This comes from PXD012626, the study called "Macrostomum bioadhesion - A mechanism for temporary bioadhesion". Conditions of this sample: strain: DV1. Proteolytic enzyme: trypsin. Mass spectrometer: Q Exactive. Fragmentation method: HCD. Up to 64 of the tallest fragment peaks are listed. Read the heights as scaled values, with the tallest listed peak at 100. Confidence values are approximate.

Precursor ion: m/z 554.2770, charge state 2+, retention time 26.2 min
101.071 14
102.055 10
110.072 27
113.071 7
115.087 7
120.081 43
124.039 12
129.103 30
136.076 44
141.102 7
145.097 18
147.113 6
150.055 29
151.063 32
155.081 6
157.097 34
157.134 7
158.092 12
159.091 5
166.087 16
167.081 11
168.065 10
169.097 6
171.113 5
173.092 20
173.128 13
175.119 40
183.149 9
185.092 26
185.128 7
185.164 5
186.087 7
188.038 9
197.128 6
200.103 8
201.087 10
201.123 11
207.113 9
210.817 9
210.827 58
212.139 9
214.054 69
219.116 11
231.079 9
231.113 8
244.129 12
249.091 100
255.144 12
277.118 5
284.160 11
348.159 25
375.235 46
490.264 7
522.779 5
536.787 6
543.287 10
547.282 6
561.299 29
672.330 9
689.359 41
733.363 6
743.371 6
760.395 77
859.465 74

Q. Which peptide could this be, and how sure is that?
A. TM(ox)VAQADSLR
P(correct): 0.99

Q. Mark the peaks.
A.
ion	m/z
b2	249.091
y7	760.395
y8	859.465
y3	375.235
y6	689.359
y1	175.119
y5	561.299
b2-CH4SO	185.092
b3	348.159
imm(Q)	101.071
y1-NH3	158.092
b3-CH4SO	284.160
y5-H2O	543.287
b2-H2O	231.079
y6-NH3	672.330
y4	490.264
y7-NH3	743.371

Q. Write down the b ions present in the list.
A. b2 and b3.

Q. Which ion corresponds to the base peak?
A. Peak at m/z 249.091, assigned b2: the first 2 residues (TM), charge 1+.

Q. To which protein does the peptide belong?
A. SH3 domain-containing protein (BOX15_Mlig018154g1, A0A267GU25), residues 1449 to 1458 (other genes whose proteins hold it: 3).

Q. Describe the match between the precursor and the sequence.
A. Using the theoretical m/z of 554.2768, one obtains an error of +0.4 ppm.